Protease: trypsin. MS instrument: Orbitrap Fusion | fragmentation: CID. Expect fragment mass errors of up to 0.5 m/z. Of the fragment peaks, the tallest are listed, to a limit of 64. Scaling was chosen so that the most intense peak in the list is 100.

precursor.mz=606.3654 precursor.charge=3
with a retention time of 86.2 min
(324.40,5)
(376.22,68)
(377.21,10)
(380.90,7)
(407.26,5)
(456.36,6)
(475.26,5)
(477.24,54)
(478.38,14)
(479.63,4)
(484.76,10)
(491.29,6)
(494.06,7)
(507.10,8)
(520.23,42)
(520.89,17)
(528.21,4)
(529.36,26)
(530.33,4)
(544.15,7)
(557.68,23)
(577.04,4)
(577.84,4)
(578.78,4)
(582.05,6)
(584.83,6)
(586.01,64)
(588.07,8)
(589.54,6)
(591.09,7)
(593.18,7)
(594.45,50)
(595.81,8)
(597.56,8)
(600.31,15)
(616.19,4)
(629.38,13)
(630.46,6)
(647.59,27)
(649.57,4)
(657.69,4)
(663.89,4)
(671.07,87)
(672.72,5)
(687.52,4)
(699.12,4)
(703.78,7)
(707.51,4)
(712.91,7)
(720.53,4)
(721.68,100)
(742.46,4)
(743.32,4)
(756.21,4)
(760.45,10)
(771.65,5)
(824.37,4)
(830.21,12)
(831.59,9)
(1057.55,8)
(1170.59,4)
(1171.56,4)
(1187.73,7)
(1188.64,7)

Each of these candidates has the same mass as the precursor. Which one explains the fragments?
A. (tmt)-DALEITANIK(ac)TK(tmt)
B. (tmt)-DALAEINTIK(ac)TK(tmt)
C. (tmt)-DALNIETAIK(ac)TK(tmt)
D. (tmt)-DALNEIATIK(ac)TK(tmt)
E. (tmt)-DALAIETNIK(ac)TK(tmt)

C ((tmt)-DALNIETAIK(ac)TK(tmt)).

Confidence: firm, 99%
Labelled peaks: y1+ = 376.22 | y2+ = 477.24 | y3+ = 647.59 | y4+ = 760.45 | y5+ = 831.59 | y8++ = 588.07 | b8+ = 1057.55 | b9+ = 1170.59 | b9++ = 586.01 | b10++ = 671.07 | b11++ = 721.68 | y3-H2O+ = 629.38 | y4-H2O+ = 742.46 | b7-H2O++ = 484.76 | b8-H2O++ = 520.23 | b3+ or b8++ = 529.36 | p-H2O+++ = 600.31 | y1+ iso1 = 377.21 | y2+ iso1 = 478.38